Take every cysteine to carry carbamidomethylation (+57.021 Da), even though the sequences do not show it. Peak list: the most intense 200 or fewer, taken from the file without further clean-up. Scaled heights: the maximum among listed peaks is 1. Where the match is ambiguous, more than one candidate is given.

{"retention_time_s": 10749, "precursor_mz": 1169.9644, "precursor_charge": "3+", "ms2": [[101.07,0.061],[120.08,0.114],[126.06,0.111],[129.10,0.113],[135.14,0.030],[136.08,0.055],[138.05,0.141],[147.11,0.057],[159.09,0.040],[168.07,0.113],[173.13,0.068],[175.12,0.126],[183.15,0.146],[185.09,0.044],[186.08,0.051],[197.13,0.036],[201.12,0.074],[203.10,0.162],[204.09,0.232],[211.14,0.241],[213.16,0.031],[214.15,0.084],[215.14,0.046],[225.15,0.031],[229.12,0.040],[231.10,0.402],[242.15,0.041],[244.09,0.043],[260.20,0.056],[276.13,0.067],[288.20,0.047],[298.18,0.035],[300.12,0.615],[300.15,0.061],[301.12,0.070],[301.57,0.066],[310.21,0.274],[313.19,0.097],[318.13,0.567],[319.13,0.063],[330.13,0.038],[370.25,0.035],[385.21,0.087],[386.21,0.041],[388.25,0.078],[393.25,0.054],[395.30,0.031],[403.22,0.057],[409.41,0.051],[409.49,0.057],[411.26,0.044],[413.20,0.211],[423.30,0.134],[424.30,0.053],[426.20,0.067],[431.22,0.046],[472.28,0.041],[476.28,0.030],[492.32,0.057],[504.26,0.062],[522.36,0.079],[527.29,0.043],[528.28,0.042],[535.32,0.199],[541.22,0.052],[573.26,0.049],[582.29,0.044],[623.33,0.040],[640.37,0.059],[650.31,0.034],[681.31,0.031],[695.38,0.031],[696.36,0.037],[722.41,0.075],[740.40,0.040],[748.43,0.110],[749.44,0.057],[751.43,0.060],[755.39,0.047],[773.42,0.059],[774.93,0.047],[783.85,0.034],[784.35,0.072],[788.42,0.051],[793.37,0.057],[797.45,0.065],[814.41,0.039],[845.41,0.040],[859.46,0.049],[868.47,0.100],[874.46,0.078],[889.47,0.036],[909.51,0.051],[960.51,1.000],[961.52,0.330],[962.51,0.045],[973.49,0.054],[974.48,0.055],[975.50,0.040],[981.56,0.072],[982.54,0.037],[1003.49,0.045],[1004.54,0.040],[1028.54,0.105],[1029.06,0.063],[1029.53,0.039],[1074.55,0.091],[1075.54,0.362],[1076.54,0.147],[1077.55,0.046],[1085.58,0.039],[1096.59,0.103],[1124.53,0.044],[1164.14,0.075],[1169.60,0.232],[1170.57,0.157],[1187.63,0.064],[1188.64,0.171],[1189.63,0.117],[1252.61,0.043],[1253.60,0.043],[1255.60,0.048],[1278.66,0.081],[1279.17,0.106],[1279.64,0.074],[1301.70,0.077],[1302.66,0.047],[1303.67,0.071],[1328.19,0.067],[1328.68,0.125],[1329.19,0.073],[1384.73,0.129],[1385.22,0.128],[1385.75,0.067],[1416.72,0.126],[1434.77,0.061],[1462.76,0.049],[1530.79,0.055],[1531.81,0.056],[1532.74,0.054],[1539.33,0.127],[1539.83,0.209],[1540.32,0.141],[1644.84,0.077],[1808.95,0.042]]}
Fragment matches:
147.11,y1 +K
260.20,y2 +L
388.25,y3 +Q
535.32,y4 +F
748.43,y6 +NV
960.51,y8 +PD
1075.54,y9 +D
1188.64,y10 +I
1301.70,y11 +L
1416.72,y12 +D
1644.84,y14 +DI
1028.54,y18++
1164.14,y21++ +GTL
1278.66,y23++ +ND
1328.19,y24++ +V
1384.73,y25++ +L
1539.33,y28++ +PLV
231.10,b2 +TE
318.13,b3 +S
431.22,b4 +L
528.28,b5 +P
129.10,y1-H2O
814.41,y14-NH3++
300.12,b3-H2O
413.20,b4-H2O
623.33,b6-H2O
722.41,b7-H2O
1434.77,b14-H2O
874.46,b17-NH3++
203.10,a2
403.22,a4
173.13,internal-SL-CO
183.15,internal-LP-CO
185.09,internal-PS
197.13,internal-TL-H2O
201.12,internal-SL
211.14,internal-LP
213.16,internal-LV
214.15,internal-QL-CO
215.14,internal-TL
229.12,internal-DI
242.15,internal-QL
276.13,internal-FQ
298.18,internal-SLP
310.21,internal-PLV
313.19,internal-PSK
411.26,internal-SLPL
423.30,internal-LPLV
426.20,internal-PDNV
522.36,internal-PLVLV
527.29,internal-PSKVD
573.26,internal-PDNVF
640.37,internal-PSKVDI
101.07,imm. Q
120.08,imm. F
301.12,b3-H2O isotope
319.13,b3 isotope
424.30,internal-LPLV isotope
961.52,y8 isotope
1076.54,y9 isotope
1077.55,y9 2nd isotope
1279.17,y23++ isotope
1385.22,y25++ isotope
1539.83,y28++ isotope
ID: TESLPLVLVNDGTLPSKVDIDLIDPDNVFQLK (prob. 99%)
Modified residues: none; Formula: C158H259N37O52; Monoisotopic mass: 3506.8760 Da; Bonds covered: 20 of 31; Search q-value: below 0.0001; From protein: Hydrocephalus-inducing protein (DPMN_180038, A0A9D4EHC2); Residues: 503-534; Observed mass: 3506.871 Da; Residues whose order the peaks leave open: T1-E2, L6-V7, N10-D11, G12-L14, P15-V18, D19-I20, P25-D26, N27-V28

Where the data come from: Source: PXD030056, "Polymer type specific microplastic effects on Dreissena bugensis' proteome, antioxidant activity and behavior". Biological source: Dreissena rostriformis bugensis. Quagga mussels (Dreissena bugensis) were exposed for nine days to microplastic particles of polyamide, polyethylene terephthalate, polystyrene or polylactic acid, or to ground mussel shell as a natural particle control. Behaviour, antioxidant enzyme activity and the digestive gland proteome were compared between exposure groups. Digestion was done with trypsin. Spectrometer: Q Exactive HF-X.